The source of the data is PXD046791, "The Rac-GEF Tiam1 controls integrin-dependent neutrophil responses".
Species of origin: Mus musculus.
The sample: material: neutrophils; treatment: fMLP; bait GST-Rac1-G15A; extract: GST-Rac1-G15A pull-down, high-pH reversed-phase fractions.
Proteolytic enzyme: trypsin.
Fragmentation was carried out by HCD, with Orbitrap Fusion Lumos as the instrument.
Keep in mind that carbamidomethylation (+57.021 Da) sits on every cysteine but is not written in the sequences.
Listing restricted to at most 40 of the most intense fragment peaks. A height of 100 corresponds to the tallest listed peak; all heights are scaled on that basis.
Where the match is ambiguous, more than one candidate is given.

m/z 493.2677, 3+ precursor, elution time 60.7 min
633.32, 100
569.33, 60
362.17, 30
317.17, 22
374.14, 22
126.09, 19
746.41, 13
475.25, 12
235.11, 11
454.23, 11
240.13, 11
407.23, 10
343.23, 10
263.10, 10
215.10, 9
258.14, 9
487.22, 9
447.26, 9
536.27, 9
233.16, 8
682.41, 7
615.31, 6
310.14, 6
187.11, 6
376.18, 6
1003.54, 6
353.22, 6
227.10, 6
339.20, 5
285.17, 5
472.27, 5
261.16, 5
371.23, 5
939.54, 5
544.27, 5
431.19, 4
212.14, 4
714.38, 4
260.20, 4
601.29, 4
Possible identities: {"VDFLSK(+42.01)LPEM(+15.99)LK": "90%"}
Modifications: acetylation on K6 and oxidation on M10; Chemical formula: C68H112N14O20S; Calculated mass: 1476.7898 Da; Explained intensity: 94%; Bonds covered: 8 of 11; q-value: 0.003; Observed mass: 1476.781 Da
Fragment ions: y5 633.32, y5-CH4SO 569.33, b3 362.17, y5²⁺ 317.17, internal PEM(+15.99) 374.14, Imm-K(ac)-NH3 126.09, y6 746.41, b4 475.25, internal DF-CO 235.11, internal SK(+42.01)-H2O 240.13, y3 407.23, y3-CH4SO 343.23, internal DF 263.10, b2 215.10, internal SK(+42.01) 258.14, internal LPEM(+15.99) 487.22, a4 447.26, y4 536.27, internal FL-CO 233.16, y6-CH4SO 682.41, y5-H2O 615.31, a2 187.11, internal DFL 376.18, y8 1003.54, internal LSK(+42.01)-H2O 353.22, internal PE 227.10, y5-CH4SO²⁺ 285.17, y4-CH4SO 472.27, internal FL 261.16, internal LSK(+42.01) 371.23, y8-CH4SO 939.54, b5-H2O 544.27, b6-H2O 714.38, y2 260.20, b10-NH3²⁺ 601.29